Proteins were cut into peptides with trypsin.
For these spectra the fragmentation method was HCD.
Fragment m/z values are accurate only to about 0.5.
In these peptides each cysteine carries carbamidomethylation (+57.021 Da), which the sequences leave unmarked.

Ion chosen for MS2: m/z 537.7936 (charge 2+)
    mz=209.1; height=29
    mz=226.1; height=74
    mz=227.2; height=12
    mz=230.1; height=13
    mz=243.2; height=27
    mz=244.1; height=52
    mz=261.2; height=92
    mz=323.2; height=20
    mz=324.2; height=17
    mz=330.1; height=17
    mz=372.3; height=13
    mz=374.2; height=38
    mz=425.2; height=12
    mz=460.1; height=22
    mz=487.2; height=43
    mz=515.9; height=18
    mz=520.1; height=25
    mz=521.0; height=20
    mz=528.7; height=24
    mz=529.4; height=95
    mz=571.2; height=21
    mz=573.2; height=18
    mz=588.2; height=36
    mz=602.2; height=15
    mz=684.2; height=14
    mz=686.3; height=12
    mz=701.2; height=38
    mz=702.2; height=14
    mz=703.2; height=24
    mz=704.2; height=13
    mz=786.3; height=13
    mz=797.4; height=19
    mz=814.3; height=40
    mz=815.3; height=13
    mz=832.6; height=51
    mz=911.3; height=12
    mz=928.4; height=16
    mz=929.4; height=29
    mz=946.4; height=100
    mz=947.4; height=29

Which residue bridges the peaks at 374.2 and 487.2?
The gap equals 113.0 and corresponds to leucine or isoleucine (L/I), which has a residue mass of 113.1.

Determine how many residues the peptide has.
A total of 9 residues.

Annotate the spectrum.
y2 +NK: 261.2
y3 +L: 374.2
y4 +L: 487.2
y4++: 244.1
y5 +D: 602.2
y6 +T: 703.2
y7 +E: 832.6
y8 +N: 946.4
b2 +KN: 243.2
b3 +E: 372.3
b5 +TD: 588.2
b6 +L: 701.2
b7 +L: 814.3
b8 +N: 928.4
y6-NH3: 686.3
y8-NH3: 929.4
b2-NH3: 226.1
b5-NH3: 571.2
b6-NH3: 684.2
b7-NH3: 797.4
b8-NH3: 911.3
p-H2O++: 528.7
b6 isotope: 702.2
y6 isotope: 704.2
b7 isotope: 815.3
y8 isotope: 947.4

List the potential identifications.
  KNETDLLNK [high]

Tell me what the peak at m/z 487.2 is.
The identity of the m/z 487.2 peak is y4: the last 4 residues (LLNK), charge 1+.